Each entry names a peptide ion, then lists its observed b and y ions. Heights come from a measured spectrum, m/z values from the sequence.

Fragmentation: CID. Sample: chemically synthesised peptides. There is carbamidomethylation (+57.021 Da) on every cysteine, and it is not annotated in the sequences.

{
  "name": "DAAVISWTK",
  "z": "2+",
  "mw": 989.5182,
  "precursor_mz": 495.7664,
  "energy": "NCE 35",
  "peak_mz": [844.420, 804.461, 743.372, 733.424, 634.356, 557.293, 521.272, 470.261, 434.240, 402.734, 357.177, 258.108, 248.160, 187.071],
  "h": [3, 19, 1, 33, 100, 6, 34, 18, 7, 3, 51, 34, 2, 13],
  "assignment": ["b8", "y7", "b7", "y6", "y5", "b6", "y4", "b5", "y3", "y7²⁺", "b4", "b3", "y2", "b2"]
}

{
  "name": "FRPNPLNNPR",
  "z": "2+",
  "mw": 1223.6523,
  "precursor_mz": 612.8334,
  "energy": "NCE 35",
  "peak_mz": [1077.591, 1050.548, 953.495, 921.490, 839.452, 824.437, 725.409, 710.394, 539.299, 525.778, 515.273, 500.258, 477.251, 461.249, 386.215, 363.208, 355.701, 304.177, 272.172, 175.119],
  "h": [1, 4, 23, 100, 8, 3, 6, 32, 5, 11, 9, 4, 2, 12, 2, 3, 3, 24, 12, 1],
  "assignment": ["y9", "b9", "b8", "y8", "b7", "y7", "b6", "y6", "y9²⁺", "b9²⁺", "b4", "y4", "b8²⁺", "y8²⁺", "y3", "b6²⁺", "y6²⁺", "b2", "y2", "y1"]
}

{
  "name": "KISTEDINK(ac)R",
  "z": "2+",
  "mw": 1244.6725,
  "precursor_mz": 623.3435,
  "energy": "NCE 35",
  "peak_mz": [1117.585, 1071.568, 1004.501, 917.469, 901.463, 816.421, 787.420, 687.378, 674.336, 572.352, 559.309, 536.288, 459.267, 430.266, 394.213, 345.224, 329.218, 242.186],
  "h": [34, 3, 100, 18, 2, 14, 5, 23, 17, 31, 19, 1, 13, 1, 1, 3, 3, 5],
  "assignment": ["y9", "b9", "y8", "y7", "b8", "y6", "b7", "y5", "b6", "y4", "b5", "b9²⁺", "y3", "b4", "b7²⁺", "y2", "b3", "b2"]
}

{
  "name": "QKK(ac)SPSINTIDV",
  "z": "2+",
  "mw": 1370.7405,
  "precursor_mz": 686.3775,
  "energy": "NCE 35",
  "peak_mz": [1139.642, 1115.594, 1026.558, 945.489, 925.510, 858.457, 811.467, 761.404, 698.383, 674.372, 627.838, 622.348, 611.351, 570.325, 561.288, 514.298, 513.783, 463.259, 447.245, 427.266, 346.197, 257.161, 233.113],
  "h": [7, 10, 12, 12, 10, 57, 23, 2, 3, 8, 100, 5, 9, 46, 68, 29, 10, 2, 7, 11, 6, 2, 15],
  "assignment": ["b10", "y10", "b9", "y9", "b8", "y8", "b7", "y7", "b6", "y6", "b11²⁺", "y11²⁺", "b5", "b10²⁺", "y5", "b4", "b9²⁺", "b8²⁺", "y4", "b3", "y3", "b2", "y2"]
}